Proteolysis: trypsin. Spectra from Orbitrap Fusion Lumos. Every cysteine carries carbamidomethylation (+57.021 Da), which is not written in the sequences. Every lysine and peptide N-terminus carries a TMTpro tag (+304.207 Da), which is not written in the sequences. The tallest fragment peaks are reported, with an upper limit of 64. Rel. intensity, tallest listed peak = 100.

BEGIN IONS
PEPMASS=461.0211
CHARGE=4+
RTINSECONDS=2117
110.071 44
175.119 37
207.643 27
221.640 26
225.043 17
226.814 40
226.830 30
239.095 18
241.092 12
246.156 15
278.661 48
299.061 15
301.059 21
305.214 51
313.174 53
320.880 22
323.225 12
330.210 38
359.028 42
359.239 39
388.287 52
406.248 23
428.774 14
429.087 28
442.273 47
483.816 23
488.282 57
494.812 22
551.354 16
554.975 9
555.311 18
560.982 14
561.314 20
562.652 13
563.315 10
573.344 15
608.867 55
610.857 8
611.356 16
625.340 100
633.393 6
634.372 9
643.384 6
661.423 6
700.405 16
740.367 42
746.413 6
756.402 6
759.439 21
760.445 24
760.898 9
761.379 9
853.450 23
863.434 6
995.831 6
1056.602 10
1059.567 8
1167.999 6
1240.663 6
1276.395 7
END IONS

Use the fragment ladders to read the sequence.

With m/z 461.0211 and charge 4+, the precursor has a neutral mass of 1840.055 Da.

y ions in order from the C-terminus, measured from water plus a proton (19.018):
y1 175.119: +156.101 = R
y2 246.156: +71.037 = A
y3 359.239: +113.083 = L/I
y4 488.282: +129.043 = E
y5 625.340: +137.058 = H
y6 740.367: +115.027 = D
y7 853.450: +113.083 = L/I
The whole peptide (MH+) lies 987.61 above the last y ion, matching residues left unassigned

From these steps alone: <987.61>LDHELAR. I and L are not distinguished.

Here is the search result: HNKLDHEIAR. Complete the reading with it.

987.61 = (tmtpro)-HNK(tmtpro) (calculated 987.611)
Calculated mass 1840.056 Da; observed 1840.055 Da.

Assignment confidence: 0.99
Explained peaks:
175.119,y1+
246.156,y2+
359.239,y3+
488.282,y4+
625.340,y5+
313.174,y5++
740.367,y6+
853.450,y7+
643.384,y8++
700.405,y9++
442.273,b1+
221.640,b1++
278.661,b2++
494.812,b3++
330.210,b3+++
551.354,b4++
608.867,b5++
406.248,b5+++
634.372,y8-H2O++
661.423,KLD internal
110.071,imm. H
305.214,cleaved tag